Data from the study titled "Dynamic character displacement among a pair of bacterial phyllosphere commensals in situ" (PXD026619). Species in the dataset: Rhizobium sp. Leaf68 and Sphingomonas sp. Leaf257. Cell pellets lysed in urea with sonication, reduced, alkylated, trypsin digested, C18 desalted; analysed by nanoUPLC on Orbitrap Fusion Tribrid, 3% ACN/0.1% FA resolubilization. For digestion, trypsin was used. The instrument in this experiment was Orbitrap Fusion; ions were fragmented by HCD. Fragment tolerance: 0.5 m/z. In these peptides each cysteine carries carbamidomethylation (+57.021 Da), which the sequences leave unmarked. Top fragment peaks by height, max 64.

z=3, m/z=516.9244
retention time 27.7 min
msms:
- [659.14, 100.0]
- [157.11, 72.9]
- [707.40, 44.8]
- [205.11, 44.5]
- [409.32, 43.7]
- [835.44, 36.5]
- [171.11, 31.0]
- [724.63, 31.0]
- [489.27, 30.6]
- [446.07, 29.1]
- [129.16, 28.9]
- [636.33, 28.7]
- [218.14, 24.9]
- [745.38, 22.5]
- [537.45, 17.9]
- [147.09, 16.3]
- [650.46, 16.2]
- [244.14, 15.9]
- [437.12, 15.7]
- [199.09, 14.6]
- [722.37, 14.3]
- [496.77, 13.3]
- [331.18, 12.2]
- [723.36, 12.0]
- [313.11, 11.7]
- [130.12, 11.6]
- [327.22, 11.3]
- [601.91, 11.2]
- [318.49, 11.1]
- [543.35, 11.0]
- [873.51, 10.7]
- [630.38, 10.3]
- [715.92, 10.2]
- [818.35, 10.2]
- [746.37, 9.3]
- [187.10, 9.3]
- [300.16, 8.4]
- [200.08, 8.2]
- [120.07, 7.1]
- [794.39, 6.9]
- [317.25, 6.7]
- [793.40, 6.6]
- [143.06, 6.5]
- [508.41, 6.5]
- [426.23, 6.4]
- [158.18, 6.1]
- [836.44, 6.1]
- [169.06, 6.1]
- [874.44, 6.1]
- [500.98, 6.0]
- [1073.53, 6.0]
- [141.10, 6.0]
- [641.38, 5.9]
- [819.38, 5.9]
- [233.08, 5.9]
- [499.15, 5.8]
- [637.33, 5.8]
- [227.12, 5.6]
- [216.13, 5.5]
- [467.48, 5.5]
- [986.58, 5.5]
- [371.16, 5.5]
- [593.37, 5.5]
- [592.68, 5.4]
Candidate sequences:
1) TMNESLKDSPEVAK (99%)
Elemental formula: C64H109N17O25S; Monoisotopic mass: 1547.7501 Da; Share of listed intensity explained: 41%; Cleavages seen: 13 of 13; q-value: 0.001
What each peak is: 129.16 y1-H2O | 147.09 y1 | 205.11 a2 | 218.14 y2 | 233.08 b2 | 300.16 y3-NH3 | 317.25 y3 | 437.12 y8^2 | 446.07 y4 | 537.45 y10^2 | 543.35 y5 | 601.91 y11^2 | 630.38 y6 | 659.14 y12^2 | 724.63 y13^2 | 745.38 y7 | 746.37 y7 13C | 873.51 y8 | 874.44 y8 13C | 986.58 y9 | 1073.53 y10